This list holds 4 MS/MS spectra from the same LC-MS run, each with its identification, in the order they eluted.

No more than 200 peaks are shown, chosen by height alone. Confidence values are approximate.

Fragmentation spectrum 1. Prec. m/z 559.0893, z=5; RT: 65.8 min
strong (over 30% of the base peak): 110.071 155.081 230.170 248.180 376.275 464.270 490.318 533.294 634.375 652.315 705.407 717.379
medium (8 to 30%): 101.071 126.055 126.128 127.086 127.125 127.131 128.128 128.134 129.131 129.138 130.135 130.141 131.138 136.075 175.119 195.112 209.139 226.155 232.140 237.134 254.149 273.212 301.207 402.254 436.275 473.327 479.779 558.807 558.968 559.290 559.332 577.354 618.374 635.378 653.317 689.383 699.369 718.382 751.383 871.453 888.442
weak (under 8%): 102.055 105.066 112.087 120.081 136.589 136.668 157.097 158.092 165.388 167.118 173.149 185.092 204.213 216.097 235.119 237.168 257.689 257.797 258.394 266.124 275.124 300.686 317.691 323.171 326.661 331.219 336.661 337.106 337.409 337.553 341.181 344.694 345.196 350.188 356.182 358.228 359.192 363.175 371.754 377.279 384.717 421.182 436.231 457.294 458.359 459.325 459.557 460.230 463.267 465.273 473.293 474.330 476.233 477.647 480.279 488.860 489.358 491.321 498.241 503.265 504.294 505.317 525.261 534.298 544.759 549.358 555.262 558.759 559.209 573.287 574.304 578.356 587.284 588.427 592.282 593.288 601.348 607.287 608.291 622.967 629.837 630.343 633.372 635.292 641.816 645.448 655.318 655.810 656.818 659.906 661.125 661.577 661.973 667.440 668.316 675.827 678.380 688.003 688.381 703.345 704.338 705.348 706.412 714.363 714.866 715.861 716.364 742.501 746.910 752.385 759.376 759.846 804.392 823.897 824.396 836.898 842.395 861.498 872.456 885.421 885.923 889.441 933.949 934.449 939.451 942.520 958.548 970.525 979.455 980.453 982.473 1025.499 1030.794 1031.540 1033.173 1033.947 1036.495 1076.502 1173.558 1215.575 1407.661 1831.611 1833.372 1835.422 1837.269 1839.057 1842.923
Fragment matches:
m/z 101.071: Imm-Q
m/z 102.055: Imm-E
m/z 110.071: Imm-H
m/z 112.087: Imm-R-NH3
m/z 126.128: tag reporter
m/z 127.086: GP-CO internal
m/z 127.125: tag reporter
m/z 127.131: tag reporter
m/z 128.128: tag reporter
m/z 128.134: tag reporter
m/z 129.131: tag reporter
m/z 129.138: tag reporter
m/z 130.135: tag reporter
m/z 130.141: tag reporter
m/z 131.138: tag reporter
m/z 136.075: Imm-Y
m/z 155.081: GP internal
m/z 158.092: y1-NH3+
m/z 167.118: PP-CO internal
m/z 175.119: y1+
m/z 195.112: PP internal
m/z 209.139: HV-CO internal
m/z 230.170: tag ion
m/z 232.140: y2+
m/z 235.119: PH internal
m/z 237.134: HV internal
m/z 254.149: VPG internal
m/z 266.124: HQ internal
m/z 273.212: a1+
m/z 275.124: HH internal
m/z 301.207: b1+
m/z 326.661: y6++
m/z 363.175: PHQ internal
m/z 421.182: PGHE internal
m/z 436.275: a2+
m/z 460.230: PPHQ internal
m/z 464.270: b2+
m/z 465.273: b2+ 13C
m/z 498.241: y4+
m/z 549.358: a3+
m/z 555.262: y5+
m/z 577.354: b3+
m/z 578.356: b3+ 13C
m/z 622.967: y17+++
m/z 634.375: b4+
m/z 635.292: y6-NH3+
m/z 635.378: b4+ 13C
m/z 652.315: y6+
m/z 653.317: y6+ 13C
m/z 655.318: y18+++
m/z 675.827: y12++
m/z 704.338: y13++
m/z 751.383: y7+
m/z 752.385: y7+ 13C
m/z 759.846: y14-NH3++
m/z 836.898: y15++
m/z 885.421: y16++
m/z 885.923: y16++ 13C
m/z 888.442: y8+
m/z 889.441: y8+ 13C
m/z 933.949: y17++
m/z 934.449: y17++ 13C
m/z 982.473: y18++
m/z 1025.499: y9+
m/z 1407.661: y13+
Call: (+229.16)-AYLGPPPPPHQGPPMHHVPGHEGR (confidence 0.99)
Modifications: a TMT 6/10/11-plex tag on the N-terminus
Calculated mass: 2790.4128 Da
Precursor mass error: -1.0 ppm
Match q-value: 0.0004
Protein's organism: Mus musculus
Order not shown by the fragments: H10-Q11, P13-M15, H21-E22

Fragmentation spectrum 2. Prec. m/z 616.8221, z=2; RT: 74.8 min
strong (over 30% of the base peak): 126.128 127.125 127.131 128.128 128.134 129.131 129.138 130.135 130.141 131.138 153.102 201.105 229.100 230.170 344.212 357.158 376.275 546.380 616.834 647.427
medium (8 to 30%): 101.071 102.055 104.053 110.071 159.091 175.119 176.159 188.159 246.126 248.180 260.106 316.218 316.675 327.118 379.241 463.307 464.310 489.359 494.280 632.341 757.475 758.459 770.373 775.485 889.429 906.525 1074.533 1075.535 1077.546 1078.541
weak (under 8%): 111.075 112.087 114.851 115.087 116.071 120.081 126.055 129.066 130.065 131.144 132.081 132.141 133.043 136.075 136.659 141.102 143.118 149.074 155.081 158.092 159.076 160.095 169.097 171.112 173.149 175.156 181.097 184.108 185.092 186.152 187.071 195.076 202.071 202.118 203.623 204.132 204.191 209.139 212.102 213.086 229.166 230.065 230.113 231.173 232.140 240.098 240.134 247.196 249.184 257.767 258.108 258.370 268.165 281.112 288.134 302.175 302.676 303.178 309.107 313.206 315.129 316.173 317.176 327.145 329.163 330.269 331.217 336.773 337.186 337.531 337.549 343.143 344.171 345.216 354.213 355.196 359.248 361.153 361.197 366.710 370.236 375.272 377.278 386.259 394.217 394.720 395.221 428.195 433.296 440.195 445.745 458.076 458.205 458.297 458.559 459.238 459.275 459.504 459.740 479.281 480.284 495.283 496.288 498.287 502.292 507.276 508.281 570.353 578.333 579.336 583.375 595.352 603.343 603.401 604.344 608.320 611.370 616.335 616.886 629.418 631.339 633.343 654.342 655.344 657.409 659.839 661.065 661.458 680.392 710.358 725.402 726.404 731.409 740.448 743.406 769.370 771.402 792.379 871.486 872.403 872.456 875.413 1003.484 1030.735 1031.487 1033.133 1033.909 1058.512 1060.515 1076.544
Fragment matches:
m/z 112.087: Imm-R-NH3
m/z 126.128: tag reporter
m/z 127.125: tag reporter
m/z 127.131: tag reporter
m/z 128.128: tag reporter
m/z 128.134: tag reporter
m/z 129.131: tag reporter
m/z 129.138: tag reporter
m/z 130.135: tag reporter
m/z 130.141: tag reporter
m/z 131.138: tag reporter
m/z 131.144: tag reporter
m/z 132.141: tag reporter 13C
m/z 133.043: Imm-C(cam)
m/z 158.092: y1-NH3+
m/z 159.091: Imm-W
m/z 160.095: Imm-W 13C
m/z 175.119: y1+
m/z 230.170: tag ion
m/z 231.173: tag ion 13C
m/z 316.218: a1+
m/z 344.171: y2-NH3+
m/z 344.212: b1+
m/z 345.216: b1+ 13C
m/z 361.197: y2+
m/z 498.287: b3+
m/z 583.375: a4+
m/z 611.370: b4+
m/z 743.406: a5+
m/z 771.402: b5+
m/z 792.379: y6+
m/z 872.403: y7-NH3+
m/z 872.456: b6+
m/z 889.429: y7+
Call: (+229.16)-NPGLC(+57.02)TWR (confidence 0.90)
Modifications: a TMT 6/10/11-plex tag on the N-terminus and carbamidomethylation on C5
Calculated mass: 1231.6335 Da
Precursor mass error: -3.1 ppm
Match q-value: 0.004
Protein's organism: Mus musculus
Order not shown by the fragments: none

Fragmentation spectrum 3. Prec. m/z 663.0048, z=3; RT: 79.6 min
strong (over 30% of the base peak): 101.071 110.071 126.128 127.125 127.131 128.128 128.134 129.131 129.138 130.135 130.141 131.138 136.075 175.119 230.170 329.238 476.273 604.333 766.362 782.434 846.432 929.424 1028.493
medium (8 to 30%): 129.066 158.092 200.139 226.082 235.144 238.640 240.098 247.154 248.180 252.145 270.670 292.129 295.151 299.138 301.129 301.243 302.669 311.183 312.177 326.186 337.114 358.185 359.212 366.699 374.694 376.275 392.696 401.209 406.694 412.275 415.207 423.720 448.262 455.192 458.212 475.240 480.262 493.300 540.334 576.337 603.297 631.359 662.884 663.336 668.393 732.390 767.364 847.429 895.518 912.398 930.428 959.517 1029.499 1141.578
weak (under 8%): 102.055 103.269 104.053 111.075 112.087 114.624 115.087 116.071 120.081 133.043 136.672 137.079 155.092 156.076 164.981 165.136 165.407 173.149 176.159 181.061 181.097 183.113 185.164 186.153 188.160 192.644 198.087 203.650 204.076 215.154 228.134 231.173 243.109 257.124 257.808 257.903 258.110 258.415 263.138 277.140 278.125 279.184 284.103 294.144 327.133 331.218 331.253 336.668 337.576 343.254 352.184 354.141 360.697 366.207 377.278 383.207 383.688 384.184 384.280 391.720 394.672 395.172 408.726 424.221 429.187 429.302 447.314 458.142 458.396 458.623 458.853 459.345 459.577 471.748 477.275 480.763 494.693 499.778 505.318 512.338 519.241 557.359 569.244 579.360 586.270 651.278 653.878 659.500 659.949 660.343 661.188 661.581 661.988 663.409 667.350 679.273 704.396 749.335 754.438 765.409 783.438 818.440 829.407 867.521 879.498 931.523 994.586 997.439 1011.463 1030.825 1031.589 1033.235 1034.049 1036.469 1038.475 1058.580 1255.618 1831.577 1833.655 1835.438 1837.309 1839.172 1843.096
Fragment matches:
m/z 101.071: Imm-Q
m/z 104.053: Imm-M
m/z 110.071: Imm-H
m/z 111.075: Imm-H 13C
m/z 112.087: Imm-R-NH3
m/z 126.128: tag reporter
m/z 127.125: tag reporter
m/z 127.131: tag reporter
m/z 128.128: tag reporter
m/z 128.134: tag reporter
m/z 129.131: tag reporter
m/z 129.138: tag reporter
m/z 130.135: tag reporter
m/z 130.141: tag reporter
m/z 131.138: tag reporter
m/z 136.075: Imm-Y
m/z 137.079: Imm-Y 13C
m/z 158.092: y1-NH3+
m/z 175.119: y1+
m/z 200.139: NL-CO internal
m/z 228.134: NL internal
m/z 230.170: tag ion
m/z 231.173: tag ion 13C
m/z 235.144: VY-CO internal
m/z 243.109: QN internal
m/z 257.124: QQ internal
m/z 263.138: VY internal
m/z 292.129: YQ internal
m/z 295.151: y2-NH3+
m/z 299.138: YY-CO internal
m/z 301.129: YH internal
m/z 301.243: a1+
m/z 312.177: y2+
m/z 327.133: YY internal
m/z 329.238: b1+
m/z 383.688: y5++
m/z 412.275: b2-CH4SO+
m/z 429.187: QYH internal
m/z 455.192: YYQ internal
m/z 458.212: y3-NH3+
m/z 475.240: y3+
m/z 476.273: b2+
m/z 477.275: b2+ 13C
m/z 540.334: b3-CH4SO+
m/z 576.337: a3+
m/z 586.270: y4-NH3+
m/z 603.297: y4+
m/z 604.333: b3+
m/z 668.393: b4-CH4SO+
m/z 704.396: a4+
m/z 732.390: b4+
m/z 749.335: y5-NH3+
m/z 766.362: y5+
m/z 767.364: y5+ 13C
m/z 782.434: b5-CH4SO+
m/z 783.438: b5-CH4SO+ 13C
m/z 818.440: a5+
m/z 829.407: b5-NH3+
m/z 846.432: b5+
m/z 847.429: b5+ 13C
m/z 895.518: b6-CH4SO+
m/z 912.398: y6-NH3+
m/z 929.424: y6+
m/z 930.428: y6+ 13C
m/z 931.523: a6+
m/z 959.517: b6+
m/z 994.586: b7-CH4SO+
m/z 1011.463: y7-NH3+
m/z 1028.493: y7+
m/z 1029.499: y7+ 13C
m/z 1058.580: b7+
m/z 1141.578: y8+
m/z 1255.618: y9+
Call: (+229.16)-VM(+15.99)QQNLVYYQYHR (confidence 0.99)
Modifications: a TMT 6/10/11-plex tag on the N-terminus and oxidation on M2
Calculated mass: 1985.9985 Da
Precursor mass error: -3.0 ppm
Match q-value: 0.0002
Protein's organism: Mus musculus
Order not shown by the fragments: none

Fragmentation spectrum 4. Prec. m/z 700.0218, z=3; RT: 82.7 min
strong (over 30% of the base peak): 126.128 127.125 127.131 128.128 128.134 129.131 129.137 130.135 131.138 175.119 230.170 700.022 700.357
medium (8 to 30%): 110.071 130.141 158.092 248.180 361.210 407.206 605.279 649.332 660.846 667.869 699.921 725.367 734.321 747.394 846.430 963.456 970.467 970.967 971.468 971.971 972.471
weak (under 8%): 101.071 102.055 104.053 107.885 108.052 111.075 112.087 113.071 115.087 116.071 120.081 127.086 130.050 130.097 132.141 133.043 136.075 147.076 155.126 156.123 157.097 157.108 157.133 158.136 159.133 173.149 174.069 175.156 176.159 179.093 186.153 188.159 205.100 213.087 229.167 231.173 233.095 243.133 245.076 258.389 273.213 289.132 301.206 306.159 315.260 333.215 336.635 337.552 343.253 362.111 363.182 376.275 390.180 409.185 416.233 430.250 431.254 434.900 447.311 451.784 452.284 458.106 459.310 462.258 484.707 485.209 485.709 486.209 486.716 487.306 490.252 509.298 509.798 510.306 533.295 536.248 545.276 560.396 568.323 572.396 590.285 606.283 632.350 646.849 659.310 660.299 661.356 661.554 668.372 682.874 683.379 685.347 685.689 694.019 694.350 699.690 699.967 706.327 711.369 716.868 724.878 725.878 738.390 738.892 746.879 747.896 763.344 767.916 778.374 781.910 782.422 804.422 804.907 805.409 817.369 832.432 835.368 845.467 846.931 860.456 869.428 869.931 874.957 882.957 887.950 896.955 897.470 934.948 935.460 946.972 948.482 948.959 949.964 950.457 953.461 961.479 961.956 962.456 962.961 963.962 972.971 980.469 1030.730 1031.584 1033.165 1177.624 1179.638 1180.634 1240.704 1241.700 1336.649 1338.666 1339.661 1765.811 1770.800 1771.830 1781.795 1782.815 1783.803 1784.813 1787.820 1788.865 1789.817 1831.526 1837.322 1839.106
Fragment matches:
m/z 101.071: Imm-Q
m/z 102.055: Imm-E
m/z 104.053: Imm-M
m/z 112.087: Imm-R-NH3
m/z 126.128: tag reporter
m/z 127.125: tag reporter
m/z 127.131: tag reporter
m/z 128.128: tag reporter
m/z 128.134: tag reporter
m/z 129.131: tag reporter
m/z 129.137: tag reporter
m/z 130.135: tag reporter
m/z 130.141: tag reporter
m/z 131.138: tag reporter
m/z 132.141: tag reporter 13C
m/z 157.108: y1-H2O+
m/z 158.092: y1-NH3+
m/z 175.119: y1+
m/z 205.100: TM-CO internal
m/z 230.170: tag ion
m/z 231.173: tag ion 13C
m/z 233.095: TM internal
m/z 243.133: EL internal
m/z 245.076: ED internal
m/z 289.132: y2-NH3+
m/z 306.159: y2+
m/z 333.215: a1+
m/z 361.210: b1+
m/z 390.180: y3-NH3+
m/z 407.206: y3+
m/z 459.310: K(+229.16)E-CO internal
m/z 462.258: a2+
m/z 487.306: K(+229.16)E internal
m/z 490.252: b2+
m/z 536.248: y4+
m/z 568.323: y7++
m/z 605.279: b3+
m/z 606.283: b3+ 13C
m/z 632.350: y8++
m/z 649.332: y5+
m/z 660.846: b7++
m/z 682.874: y9++
m/z 683.379: y9++ 13C
m/z 694.019: precursor-H2O+++
m/z 694.350: precursor-H2O+++ 13C
m/z 700.022: precursor+++
m/z 700.357: precursor+++ 13C
m/z 706.327: a4+
m/z 725.367: b8++
m/z 734.321: b4+
m/z 738.390: y10-H2O++
m/z 738.892: y10-H2O++ 13C
m/z 747.394: y10++
m/z 747.896: y10++ 13C
m/z 778.374: y6+
m/z 781.910: b9++
m/z 804.907: y11++
m/z 805.409: y11++ 13C
m/z 835.368: b5+
m/z 846.430: b10++
m/z 846.931: b10++ 13C
m/z 869.428: y12++
m/z 869.931: y12++ 13C
m/z 887.950: b11-H2O++
m/z 896.955: b11++
m/z 953.461: b12-H2O++
Call: (+229.16)-MEDETQK(+229.16)ELETMR (confidence 0.99)
Modifications: a TMT 6/10/11-plex tag on the N-terminus and a TMT 6/10/11-plex tag on K7
Calculated mass: 2097.0488 Da
Precursor mass error: -2.5 ppm
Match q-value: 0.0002
Protein's organism: Mus musculus
Order not shown by the fragments: none

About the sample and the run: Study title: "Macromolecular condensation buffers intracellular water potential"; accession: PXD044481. This one is from Mus musculus. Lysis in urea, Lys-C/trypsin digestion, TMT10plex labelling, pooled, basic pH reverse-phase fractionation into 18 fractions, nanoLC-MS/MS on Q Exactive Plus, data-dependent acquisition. Conditions of this sample: material: primary lung fibroblasts; tmt channels: control, hypoosmotic, hyperosmotic, low temperature, high temperature (duplicates) mixed in one run. The digesting enzyme was trypsin. Fragmentation used: HCD.